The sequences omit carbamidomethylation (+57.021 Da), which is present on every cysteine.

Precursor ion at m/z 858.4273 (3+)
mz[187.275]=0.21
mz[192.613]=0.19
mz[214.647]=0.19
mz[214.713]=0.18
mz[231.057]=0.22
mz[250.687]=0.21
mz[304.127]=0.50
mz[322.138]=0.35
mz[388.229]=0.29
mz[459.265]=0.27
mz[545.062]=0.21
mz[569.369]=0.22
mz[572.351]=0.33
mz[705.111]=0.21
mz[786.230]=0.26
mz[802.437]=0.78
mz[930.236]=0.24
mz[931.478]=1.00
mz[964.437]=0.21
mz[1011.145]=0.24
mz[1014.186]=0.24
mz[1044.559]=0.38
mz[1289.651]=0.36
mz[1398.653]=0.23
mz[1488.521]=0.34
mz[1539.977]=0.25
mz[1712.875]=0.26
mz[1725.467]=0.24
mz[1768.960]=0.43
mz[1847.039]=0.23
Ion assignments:
304.127 → b3-18
322.138 → b3
388.229 → y3
459.265 → y4
572.351 → y5
802.437 → y7
931.478 → y8
1044.559 → y9
1289.651 → y11
1398.653 → b13
Best match: YSAMLAGFQTTINMLETELANVR
Assignment confidence: probable
Formula: C112H181N29O36S2; Theoretical neutral mass: 2572.2665 Da; Share of listed intensity explained: 48%; Bond coverage: 9 of 22; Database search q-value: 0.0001; Order taken from the database: Y1-A3, M4-I12, T17-E18, N21-R23

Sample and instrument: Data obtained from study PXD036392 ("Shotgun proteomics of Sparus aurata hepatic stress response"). Sample: Sparus aurata. Digestion: trypsin. MS used: Q Exactive.